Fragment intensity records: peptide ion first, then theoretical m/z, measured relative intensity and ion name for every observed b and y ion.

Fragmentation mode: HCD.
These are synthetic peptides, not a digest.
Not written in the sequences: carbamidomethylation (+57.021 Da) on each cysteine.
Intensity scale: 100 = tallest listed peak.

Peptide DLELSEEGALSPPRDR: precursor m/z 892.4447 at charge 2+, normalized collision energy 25
- 175.119/21 y1
- 229.118/2 b2
- 290.146/2 y2
- 358.161/10 b3
- 484.767/20 y9^2
- 549.289/15 y10^2
- 640.353/11 y5
- 657.326/6 y12^2
- 713.868/28 y13^2
- 727.385/2 y6
- 778.389/2 y14^2
- 816.362/2 b7
- 834.931/100 y15^2
- 944.421/7 b9
- 968.527/5 y9
- 1057.505/3 b10
- 1144.537/3 b11
- 1609.770/18 b15

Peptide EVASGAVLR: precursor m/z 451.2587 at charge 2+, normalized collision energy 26
- 175.119/5 y1
- 229.118/18 b2
- 258.169/1 y5^2
- 288.203/10 y2
- 300.155/3 b3
- 301.685/9 y6^2
- 337.203/7 y7^2
- 386.737/1 y8^2
- 387.187/1 b4
- 387.271/15 y3
- 444.209/1 b5
- 458.309/12 y4
- 515.330/59 y5
- 602.362/63 y6
- 673.399/100 y7
- 772.468/2 y8

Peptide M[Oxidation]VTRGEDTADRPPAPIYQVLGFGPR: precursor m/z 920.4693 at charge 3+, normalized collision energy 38
- 175.119/60 y1
- 329.193/18 y3
- 533.283/20 y5
- 690.324/18 b6
- 756.422/30 y14^2
- 834.473/100 y15^2
- 873.494/29 y8
- 927.505/27 y17^2
- 978.029/98 y18^2
- 1035.542/40 y19^2
- 1036.557/56 y9
- 1128.574/51 y21^2
- 1142.573/21 b21^2
- 1246.694/58 y11
- 1317.731/23 y12
- 1414.784/25 y13
- 1511.837/78 y14

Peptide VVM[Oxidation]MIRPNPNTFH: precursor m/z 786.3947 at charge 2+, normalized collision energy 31
- 156.077/100 y1
- 199.144/15 b2
- 303.145/24 y2
- 404.193/8 y3
- 477.220/7 b4
- 615.289/10 y5
- 635.326/5 b11^2
- 687.326/15 y11^2
- 736.860/7 y12^2
- 746.405/8 b6
- 826.384/12 y7
- 957.501/9 b8
- 1168.597/8 b10
- 1269.644/10 b11
- 1373.645/5 y11
- 1416.713/22 b12

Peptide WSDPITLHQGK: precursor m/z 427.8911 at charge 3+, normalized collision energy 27
- 147.113/6 y1
- 204.134/5 y2
- 235.130/6 y4^2
- 274.119/5 b2
- 291.672/5 y5^2
- 332.193/12 y3
- 342.195/10 y6^2
- 389.146/3 b3
- 398.737/3 y7^2
- 447.264/100 y8^2
- 469.252/33 y4
- 486.198/3 b4
- 504.777/15 y9^2
- 548.293/16 y10^2
- 582.336/20 y5
- 599.282/1 b5
- 683.383/58 y6
- 796.468/9 y7
- 893.520/9 y8

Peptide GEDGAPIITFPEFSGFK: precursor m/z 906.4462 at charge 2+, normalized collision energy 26
- 147.113/1 y1
- 187.071/6 b2
- 294.181/1 y2
- 302.098/8 b3
- 351.203/2 y3
- 359.120/3 b4
- 430.157/30 b5
- 438.235/3 y4
- 527.210/2 b6
- 585.303/2 y5
- 586.803/1 y10^2
- 640.294/10 b7
- 643.345/1 y11^2
- 691.871/94 y12^2
- 714.346/1 y6
- 727.390/4 y13^2
- 753.378/10 b8
- 755.901/1 y14^2
- 811.398/35 y7
- 813.414/1 y15^2
- 854.425/4 b9
- 958.467/22 y8
- 1001.494/3 b10
- 1059.515/47 y9
- 1172.599/40 y10
- 1285.683/6 y11
- 1382.735/100 y12
- 1453.773/1 y13
- 1510.794/1 y14
- 1625.821/1 y15

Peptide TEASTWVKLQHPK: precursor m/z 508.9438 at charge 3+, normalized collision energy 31
- 147.113/24 y1
- 191.116/14 y3^2
- 231.098/33 b2
- 244.166/37 y2
- 381.224/9 y3
- 425.269/3 y7^2
- 508.774/45 b9^2
- 509.283/97 y4
- 518.309/6 y8^2
- 568.832/7 y9^2
- 612.348/12 y10^2
- 622.367/12 y5
- 641.333/6 b11^2
- 647.867/100 y11^2
- 712.388/22 y12^2
- 750.462/12 y6
- 849.531/6 y7

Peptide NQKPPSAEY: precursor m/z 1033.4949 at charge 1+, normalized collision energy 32
- 243.109/5 b2
- 371.204/2 b3
- 468.257/4 b4
- 566.246/6 y5
- 663.298/100 y6
- 723.378/2 b7
- 791.393/8 y7
- 852.421/2 b8

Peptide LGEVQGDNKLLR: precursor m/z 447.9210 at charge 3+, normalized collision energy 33
- 171.113/38 b2
- 175.119/38 y1
- 265.195/2 y4^2
- 288.203/30 y2
- 300.155/19 b3
- 322.216/16 y5^2
- 379.730/3 y6^2
- 399.224/3 b4
- 401.287/39 y3
- 408.240/20 y7^2
- 472.270/36 y8^2
- 521.804/55 y9^2
- 529.382/14 y4
- 586.325/14 y10^2
- 614.836/73 y11^2
- 643.425/28 y5
- 758.452/13 y6
- 815.473/100 y7
- 941.469/2 b9
- 943.532/40 y8
- 1042.600/7 y9
- 1054.553/1 b10

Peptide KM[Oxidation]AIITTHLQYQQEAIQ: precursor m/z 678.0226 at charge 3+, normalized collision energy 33
- 147.076/100 y1
- 260.160/19 y2
- 276.138/3 b2
- 331.198/1 y3
- 347.175/1 b3
- 456.752/3 b8^2
- 460.259/4 b4
- 513.294/3 b9^2
- 573.343/3 b5
- 577.324/11 b10^2
- 588.299/1 y5
- 658.855/7 b11^2
- 674.391/1 b6
- 722.884/10 b12^2
- 775.438/1 b7
- 786.904/7 y13^2
- 786.914/7 b13^2
- 843.446/2 y14^2
- 851.435/5 b14^2
- 886.954/4 b15^2
- 943.496/1 b16^2
- 1025.581/2 b9
- 1153.640/2 b10